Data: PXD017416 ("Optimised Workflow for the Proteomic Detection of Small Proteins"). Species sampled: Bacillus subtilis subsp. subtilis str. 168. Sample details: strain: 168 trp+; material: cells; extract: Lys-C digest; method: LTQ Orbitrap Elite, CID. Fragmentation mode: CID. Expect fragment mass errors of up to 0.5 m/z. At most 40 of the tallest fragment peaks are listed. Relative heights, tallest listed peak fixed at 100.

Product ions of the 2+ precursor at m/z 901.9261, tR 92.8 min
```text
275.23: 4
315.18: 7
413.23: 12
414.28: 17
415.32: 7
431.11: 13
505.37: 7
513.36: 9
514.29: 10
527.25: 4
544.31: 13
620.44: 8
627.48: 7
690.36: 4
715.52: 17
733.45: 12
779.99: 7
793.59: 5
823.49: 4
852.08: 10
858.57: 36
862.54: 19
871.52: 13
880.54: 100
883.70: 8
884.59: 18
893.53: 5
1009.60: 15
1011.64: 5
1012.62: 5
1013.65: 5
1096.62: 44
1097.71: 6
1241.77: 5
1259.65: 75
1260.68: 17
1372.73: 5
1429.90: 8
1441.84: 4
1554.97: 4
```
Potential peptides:
#1 (carb)-GGSEGIYSFELDTEKK (85%)
#2 another sequence or form (15%)
Formula: C78H119N19O30
Calculated mass: 1801.8370 Da
Protein match: 6-phosphogluconolactonase (pgl, O34499)
Location: 14-29
Organism: Bacillus subtilis
Neutral mass: 1801.838 Da
Ions assigned: y2 275.23, b5-H2O 413.23, b5 431.11, y4 505.37, b6-NH3 527.25, b6 544.31, y5 620.44, b7-NH3 690.36, y12++ or y6-H2O 715.52, y6 733.45, y13++ 779.99, y14++ 823.49, y15++ 852.08, y7 862.54, y8 1009.60, y9 1096.62, y9 isotope 1097.71, y10-H2O 1241.77, y10 1259.65, y10 isotope 1260.68, y11 1372.73, y12 1429.90